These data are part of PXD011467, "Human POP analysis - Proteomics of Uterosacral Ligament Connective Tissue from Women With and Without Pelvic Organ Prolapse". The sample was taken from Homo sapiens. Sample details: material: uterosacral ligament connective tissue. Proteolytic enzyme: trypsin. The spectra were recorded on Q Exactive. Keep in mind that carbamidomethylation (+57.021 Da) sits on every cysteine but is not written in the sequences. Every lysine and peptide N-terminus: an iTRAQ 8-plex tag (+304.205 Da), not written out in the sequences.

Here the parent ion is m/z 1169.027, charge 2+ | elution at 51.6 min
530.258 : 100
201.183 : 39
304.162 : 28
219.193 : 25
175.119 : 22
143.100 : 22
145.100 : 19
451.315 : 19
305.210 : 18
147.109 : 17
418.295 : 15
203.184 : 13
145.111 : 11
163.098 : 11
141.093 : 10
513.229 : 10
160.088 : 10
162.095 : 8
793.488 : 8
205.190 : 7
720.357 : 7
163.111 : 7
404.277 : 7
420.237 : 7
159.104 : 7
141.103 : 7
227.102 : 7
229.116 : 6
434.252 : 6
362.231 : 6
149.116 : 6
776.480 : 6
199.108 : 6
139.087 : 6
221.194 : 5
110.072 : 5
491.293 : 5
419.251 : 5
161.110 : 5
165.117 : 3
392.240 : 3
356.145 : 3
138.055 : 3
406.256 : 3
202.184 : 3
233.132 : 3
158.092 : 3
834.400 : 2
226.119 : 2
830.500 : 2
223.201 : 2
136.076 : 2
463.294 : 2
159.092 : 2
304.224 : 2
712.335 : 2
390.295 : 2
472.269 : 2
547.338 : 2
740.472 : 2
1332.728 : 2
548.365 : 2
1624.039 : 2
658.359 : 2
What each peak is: 530.258 -> y4, 304.162 -> y2, 175.119 -> y1, 513.229 -> y4-NH3, 720.357 -> b3, 491.293 -> b1, 356.145 -> internal-PEE, 158.092 -> y1-NH3, 834.400 -> b4, 463.294 -> a1, 159.092 -> imm W
ID: WNDNCPSWNTIDPEER
Confidence: favoured, 80%
Precursor neutral mass: 2336.039 Da